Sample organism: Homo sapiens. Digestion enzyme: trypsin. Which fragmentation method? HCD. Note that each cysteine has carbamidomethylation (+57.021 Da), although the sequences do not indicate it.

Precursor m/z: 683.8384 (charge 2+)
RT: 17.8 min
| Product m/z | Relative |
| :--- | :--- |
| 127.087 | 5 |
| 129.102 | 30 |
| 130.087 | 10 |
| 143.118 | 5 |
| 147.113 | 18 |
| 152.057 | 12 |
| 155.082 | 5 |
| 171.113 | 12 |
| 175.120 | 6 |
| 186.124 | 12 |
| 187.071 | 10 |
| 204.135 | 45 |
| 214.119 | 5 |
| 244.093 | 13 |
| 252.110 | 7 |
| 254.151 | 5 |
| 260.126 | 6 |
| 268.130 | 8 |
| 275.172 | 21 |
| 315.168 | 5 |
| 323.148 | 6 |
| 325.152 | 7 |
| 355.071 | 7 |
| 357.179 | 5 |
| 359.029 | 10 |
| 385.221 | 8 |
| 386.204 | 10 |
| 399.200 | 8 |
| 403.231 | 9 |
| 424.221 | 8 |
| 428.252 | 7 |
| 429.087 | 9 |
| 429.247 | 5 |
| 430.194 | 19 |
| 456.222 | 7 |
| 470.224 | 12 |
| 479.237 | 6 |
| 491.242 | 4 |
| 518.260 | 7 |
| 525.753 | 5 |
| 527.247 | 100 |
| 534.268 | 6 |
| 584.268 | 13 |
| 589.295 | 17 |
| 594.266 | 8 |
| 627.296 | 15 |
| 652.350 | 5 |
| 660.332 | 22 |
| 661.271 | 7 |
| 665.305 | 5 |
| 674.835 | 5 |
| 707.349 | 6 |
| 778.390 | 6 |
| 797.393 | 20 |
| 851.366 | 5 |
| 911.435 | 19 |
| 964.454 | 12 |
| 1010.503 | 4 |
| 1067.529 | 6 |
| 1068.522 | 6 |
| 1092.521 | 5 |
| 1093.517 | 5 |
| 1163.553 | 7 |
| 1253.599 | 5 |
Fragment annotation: y1 = 147.113 | y2 = 204.135 | y3 = 275.172 | y4 = 403.231 | y5 = 518.260 | y6 = 589.295 | y7 = 660.332 | y8 = 797.393 | y8++ = 399.200 | y9 = 911.435 | y9++ = 456.222 | y10 = 1010.503 | y11 = 1067.529 | y11++ = 534.268 | y13 = 1253.599 | y13++ = 627.296 | b2 = 171.113 | b4 = 357.179 | b7 = 707.349 | b8 = 778.390 | b10 = 964.454 | b11 = 1092.521 | b12 = 1163.553 | y1-H2O = 129.102 | y1-NH3 = 130.087 | y2-H2O = 186.124 | y4-H2O = 385.221 | y4-NH3 = 386.204 | y11-NH3++ = 525.753 | a2 = 143.118 | precursor-H2O++ = 674.835 | int(GQ[Deamidated]) = 187.071 | int(VN) = 214.119 | int(DQ) = 244.093 | int(NH) = 252.110 | int(NHA) = 323.148 | b11 isotope = 1093.517
Ranked matches:
  LGQ[Deamidated]GVNHAADQAGK - 99%
Error: -1.1 ppm
Protein's organism: Homo sapiens
Precursor neutral mass: 1365.662 Da